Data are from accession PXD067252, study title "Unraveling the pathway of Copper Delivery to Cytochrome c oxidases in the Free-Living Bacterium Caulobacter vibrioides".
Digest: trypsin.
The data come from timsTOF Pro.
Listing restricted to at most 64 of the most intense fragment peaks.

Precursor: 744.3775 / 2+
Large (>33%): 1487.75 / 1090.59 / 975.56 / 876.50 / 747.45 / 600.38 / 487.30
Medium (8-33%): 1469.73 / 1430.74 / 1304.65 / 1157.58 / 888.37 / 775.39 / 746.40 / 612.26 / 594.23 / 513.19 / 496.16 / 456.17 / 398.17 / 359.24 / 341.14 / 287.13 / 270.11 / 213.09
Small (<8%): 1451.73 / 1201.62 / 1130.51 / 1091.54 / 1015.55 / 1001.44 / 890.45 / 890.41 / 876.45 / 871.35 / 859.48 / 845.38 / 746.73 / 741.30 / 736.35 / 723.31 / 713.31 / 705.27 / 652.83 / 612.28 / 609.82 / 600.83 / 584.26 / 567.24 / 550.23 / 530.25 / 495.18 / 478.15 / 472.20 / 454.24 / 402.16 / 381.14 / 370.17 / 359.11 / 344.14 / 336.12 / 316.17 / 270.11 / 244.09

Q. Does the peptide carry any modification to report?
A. Modifications to report: none.

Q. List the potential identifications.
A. GPDQDVEFLQALR (prob. 99%)

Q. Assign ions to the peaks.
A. 213.09: internal-PD, 244.09: internal-DQ, 270.11: b3, 344.14: internal-DVE, 359.24: y3, 370.17: a4, 381.14: b4-NH3, 398.17: b4, 456.17: internal-PDQD, 472.20: internal-QDVE, 487.30: y4, 495.18: b5-H2O, 496.16: b5-NH3, 513.19: b5, 584.26: a6, 600.38: y5, 612.26: b6, 713.31: a7, 741.30: b7, 747.45: y6, 859.48: y7-NH3, 871.35: b8-NH3, 876.50: y7, 888.37: b8, 975.56: y8, 1001.44: b9, 1090.59: y9, 1201.62: y10-NH3, 1430.74: y12, 1487.75: prec

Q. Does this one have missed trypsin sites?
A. None.